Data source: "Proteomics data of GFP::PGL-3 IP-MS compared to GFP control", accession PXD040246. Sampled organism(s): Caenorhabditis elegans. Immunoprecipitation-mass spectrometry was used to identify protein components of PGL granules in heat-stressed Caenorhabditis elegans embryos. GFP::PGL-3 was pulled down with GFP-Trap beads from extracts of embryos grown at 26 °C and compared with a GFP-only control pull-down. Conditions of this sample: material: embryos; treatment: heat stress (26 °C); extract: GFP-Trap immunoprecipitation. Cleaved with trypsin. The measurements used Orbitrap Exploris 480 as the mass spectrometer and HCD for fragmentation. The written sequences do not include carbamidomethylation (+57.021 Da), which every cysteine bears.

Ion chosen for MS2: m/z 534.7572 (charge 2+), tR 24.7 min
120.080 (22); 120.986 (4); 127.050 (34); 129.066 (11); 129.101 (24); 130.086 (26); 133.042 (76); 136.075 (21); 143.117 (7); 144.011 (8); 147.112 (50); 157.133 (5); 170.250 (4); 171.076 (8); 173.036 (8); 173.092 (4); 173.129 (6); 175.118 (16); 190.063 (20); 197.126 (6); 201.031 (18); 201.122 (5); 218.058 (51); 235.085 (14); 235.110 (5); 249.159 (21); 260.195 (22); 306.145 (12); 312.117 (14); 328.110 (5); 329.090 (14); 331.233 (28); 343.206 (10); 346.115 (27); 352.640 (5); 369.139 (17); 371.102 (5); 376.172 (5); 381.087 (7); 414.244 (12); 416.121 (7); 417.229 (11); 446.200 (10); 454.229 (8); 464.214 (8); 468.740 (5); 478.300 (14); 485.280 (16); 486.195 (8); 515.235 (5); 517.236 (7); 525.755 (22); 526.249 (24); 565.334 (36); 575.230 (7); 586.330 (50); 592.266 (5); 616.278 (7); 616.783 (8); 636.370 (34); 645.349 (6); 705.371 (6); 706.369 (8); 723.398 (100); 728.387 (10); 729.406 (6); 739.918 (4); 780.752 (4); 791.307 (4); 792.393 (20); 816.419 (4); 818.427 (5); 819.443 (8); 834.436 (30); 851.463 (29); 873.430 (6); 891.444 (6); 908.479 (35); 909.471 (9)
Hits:
* CGQSASFALK - 90%
Modified residues: only the fixed ones
Precursor mass error: -6.7 ppm
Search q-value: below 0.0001
Source protein: GTP-binding protein cgp-1 (cgp-1, Q18905)
Position in protein: 435-444
Organism: Caenorhabditis elegans
What each peak is:
147.112  y_1
260.195  y_2
331.233  y_3
478.300  y_4
565.334  y_5
636.370  y_6
723.398  y_7
851.463  y_8
908.479  y_9
218.058  b_2
346.115  b_3
129.101  y_1-H2O
130.086  y_1-NH3
706.369  y_7-NH3
834.436  y_8-NH3
417.229  y_8-H2O²⁺
891.444  y_9-NH3
328.110  b_3-H2O
329.090  b_3-NH3
416.121  b_4-NH3
791.307  b_8-H2O
133.042  a_1
190.063  a_2
525.755  precursor-H2O²⁺
526.249  precursor-NH3²⁺
306.145  ASF internal
120.080  immonium F